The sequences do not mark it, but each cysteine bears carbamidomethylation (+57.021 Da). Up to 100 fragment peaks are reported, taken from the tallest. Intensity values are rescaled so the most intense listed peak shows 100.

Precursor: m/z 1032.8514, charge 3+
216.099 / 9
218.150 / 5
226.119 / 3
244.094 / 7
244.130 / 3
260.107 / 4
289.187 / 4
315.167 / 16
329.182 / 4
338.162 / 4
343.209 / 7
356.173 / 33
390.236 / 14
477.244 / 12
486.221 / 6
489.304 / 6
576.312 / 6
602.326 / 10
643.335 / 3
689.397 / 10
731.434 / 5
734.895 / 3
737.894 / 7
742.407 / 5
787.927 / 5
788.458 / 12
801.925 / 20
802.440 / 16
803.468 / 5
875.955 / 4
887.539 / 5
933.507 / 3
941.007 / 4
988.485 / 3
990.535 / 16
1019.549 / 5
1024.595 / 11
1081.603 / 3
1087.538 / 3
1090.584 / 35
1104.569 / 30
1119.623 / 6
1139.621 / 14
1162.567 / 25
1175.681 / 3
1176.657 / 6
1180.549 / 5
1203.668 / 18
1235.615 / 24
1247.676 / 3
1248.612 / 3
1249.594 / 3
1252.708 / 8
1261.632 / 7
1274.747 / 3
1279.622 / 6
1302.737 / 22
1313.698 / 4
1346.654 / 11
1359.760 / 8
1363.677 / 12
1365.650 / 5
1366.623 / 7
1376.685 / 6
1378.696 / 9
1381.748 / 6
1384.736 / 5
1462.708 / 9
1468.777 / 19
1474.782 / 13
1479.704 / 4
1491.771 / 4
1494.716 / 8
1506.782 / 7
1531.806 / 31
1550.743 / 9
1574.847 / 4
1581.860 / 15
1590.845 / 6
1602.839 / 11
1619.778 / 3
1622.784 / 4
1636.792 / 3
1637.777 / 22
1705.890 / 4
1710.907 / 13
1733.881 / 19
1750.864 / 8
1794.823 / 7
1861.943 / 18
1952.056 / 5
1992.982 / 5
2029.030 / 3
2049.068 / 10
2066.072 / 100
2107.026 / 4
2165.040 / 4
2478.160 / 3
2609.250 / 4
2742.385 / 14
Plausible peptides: {"FAHPERPALAIVGDGAMQMNGMAELVTAAK": "99%"}
PTMs: none | Matched intensity: 44% | Backbone bonds with an ion: 19 of 29 | Neutral mass: 3095.532 Da | Stretches of unproven order: F1-H3, P4-L9, M22-A23, E24-L25, A29-K30
Explained peaks: 218.15 y2 | 226.12 int(TAA-H2O) | 244.09 int(DGA) | 244.13 int(TAA) | 260.11 int(MQ) | 289.19 y3 | 338.16 b3-H2O | 356.17 b3 | 390.24 y4 | 489.30 y5 | 731.43 y7 | 737.89 b14 2+ | 801.93 b16 2+ | 933.51 y9 | 988.49 b19-NH3 2+ | 990.54 y10 | 1019.55 b9 | 1087.54 y11-NH3 | 1090.58 b10 | 1104.57 y11 | 1203.67 b11 | 1235.62 y12 | 1274.75 a12 | 1302.74 b12 | 1346.65 y13-NH3 | 1359.76 b13 | 1363.68 y13 | 1474.78 b14 | 1494.72 y14 | 1531.81 b15 | 1574.85 a16 | 1602.84 b16 | 1622.78 y16 | 1705.89 a17 | 1733.88 b17 | 1794.82 y18 | 1861.94 b18 | 1992.98 b19 | 2107.03 b20 | 2478.16 b24-NH3

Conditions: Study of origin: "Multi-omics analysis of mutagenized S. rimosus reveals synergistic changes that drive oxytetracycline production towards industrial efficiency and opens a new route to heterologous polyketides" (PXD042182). This one is from Streptomyces rimosus subsp. rimosus. Recorded for this sample: material: cells. The peptides result from digestion with trypsin. Acquisition instrument: Q Exactive HF. These are deconvoluted peaks, so an ion of higher charge, the precursor included, can appear at its 1+ m/z.